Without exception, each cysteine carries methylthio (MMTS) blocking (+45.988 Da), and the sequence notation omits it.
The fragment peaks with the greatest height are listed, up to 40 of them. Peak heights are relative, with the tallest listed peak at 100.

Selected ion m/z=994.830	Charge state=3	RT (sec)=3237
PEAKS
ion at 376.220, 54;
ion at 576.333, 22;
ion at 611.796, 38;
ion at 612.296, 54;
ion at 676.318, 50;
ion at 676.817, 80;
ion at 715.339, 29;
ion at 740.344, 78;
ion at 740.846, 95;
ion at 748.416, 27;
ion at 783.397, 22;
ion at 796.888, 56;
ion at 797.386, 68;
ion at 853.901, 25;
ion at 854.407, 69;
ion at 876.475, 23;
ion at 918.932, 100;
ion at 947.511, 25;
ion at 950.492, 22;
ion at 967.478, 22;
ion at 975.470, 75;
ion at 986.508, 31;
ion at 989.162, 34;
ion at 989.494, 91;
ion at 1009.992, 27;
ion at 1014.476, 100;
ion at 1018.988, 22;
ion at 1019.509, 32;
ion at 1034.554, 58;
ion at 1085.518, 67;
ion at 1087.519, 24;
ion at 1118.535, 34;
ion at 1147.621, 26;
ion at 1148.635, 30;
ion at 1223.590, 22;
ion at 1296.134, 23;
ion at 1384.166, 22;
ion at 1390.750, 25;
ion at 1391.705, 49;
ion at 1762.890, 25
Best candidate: RQAETELADAHEQLNELSAQATSISAAK (prob. 99%)
Modifications: none; Bond coverage: 15 of 27; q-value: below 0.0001; Protein match: Myosin heavy chain, muscle-like (LOC103512418, A0A3Q0IZQ4); Measured neutral mass: 2981.468 Da; Order taken from the database: R1-E6, L7-D9, A21-T22, S23-I24, S25-K28
Peak identities: b9+ (1014.476); b13++ isotope (740.846); p-NH3+++ isotope (989.494); b12++ isotope (676.817); b13++ (740.344); b14++ isotope (797.386); b10+ (1085.518); y11+ (1034.554); b14++ (796.888); b11++ isotope (612.296); y4+ (376.220); b12++ (676.318); b11++ (611.796); p-NH3+++ (989.162); b6+ (715.339); y8+ (748.416); b18-NH3++ (1009.992); y12+ (1147.621); b15++ (853.901); y10+ (947.511); y9+ (876.475); y6+ (576.333)

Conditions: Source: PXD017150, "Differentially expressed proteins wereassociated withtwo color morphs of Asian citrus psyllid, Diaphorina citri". Sample species: Diaphorina citri. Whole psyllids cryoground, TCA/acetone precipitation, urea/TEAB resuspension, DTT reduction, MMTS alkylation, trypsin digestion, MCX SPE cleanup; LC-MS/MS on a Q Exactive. Protein cleavage by trypsin. Analysis was carried out on Q Exactive.